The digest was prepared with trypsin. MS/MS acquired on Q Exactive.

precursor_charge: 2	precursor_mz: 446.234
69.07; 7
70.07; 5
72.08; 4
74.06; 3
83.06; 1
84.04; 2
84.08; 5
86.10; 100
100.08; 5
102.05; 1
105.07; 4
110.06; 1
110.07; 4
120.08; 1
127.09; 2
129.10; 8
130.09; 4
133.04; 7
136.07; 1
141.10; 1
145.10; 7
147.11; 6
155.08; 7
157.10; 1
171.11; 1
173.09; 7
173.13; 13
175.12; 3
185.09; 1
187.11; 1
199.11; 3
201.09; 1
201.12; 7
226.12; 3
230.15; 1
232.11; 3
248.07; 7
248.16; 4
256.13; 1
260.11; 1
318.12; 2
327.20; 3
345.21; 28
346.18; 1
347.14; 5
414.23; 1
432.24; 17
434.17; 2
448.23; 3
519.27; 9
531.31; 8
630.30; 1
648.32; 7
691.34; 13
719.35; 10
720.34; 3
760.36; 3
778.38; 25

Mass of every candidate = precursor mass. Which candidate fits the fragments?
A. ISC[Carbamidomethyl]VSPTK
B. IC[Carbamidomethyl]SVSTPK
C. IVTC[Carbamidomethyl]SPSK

The answer is A, ISC[Carbamidomethyl]VSPTK. Match counts for b and y ions: 9 for A, 5 for B and 2 for C.

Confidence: near certain, 99%
Peak annotations: 147.11 -> y1 +K; 248.16 -> y2 +T; 345.21 -> y3 +P; 432.24 -> y4 +S; 531.31 -> y5 +V; 691.34 -> y6 +C[Carbamidomethyl]; 346.18 -> y6 2+; 778.38 -> y7 +S; 201.12 -> b2 +IS; 129.10 -> y1-H2O; 130.09 -> y1-NH3; 230.15 -> y2-H2O; 327.20 -> y3-H2O; 414.23 -> y4-H2O; 760.36 -> y7-H2O; 173.13 -> a2; 157.10 -> int(SP-CO); 171.11 -> int(PT-CO); 185.09 -> int(SP); 187.11 -> int(VS); 199.11 -> int(PT); 232.11 -> int(C[Carbamidomethyl]V-CO); 248.07 -> int(SC[Carbamidomethyl]); 260.11 -> int(C[Carbamidomethyl]V); 347.14 -> int(SC[Carbamidomethyl]V); 434.17 -> int(SC[Carbamidomethyl]VS); 70.07 -> imm(P); 72.08 -> imm(V); 74.06 -> imm(T); 84.08 -> imm(K-NH3); 86.10 -> imm(L/I); 133.04 -> imm(C(cam))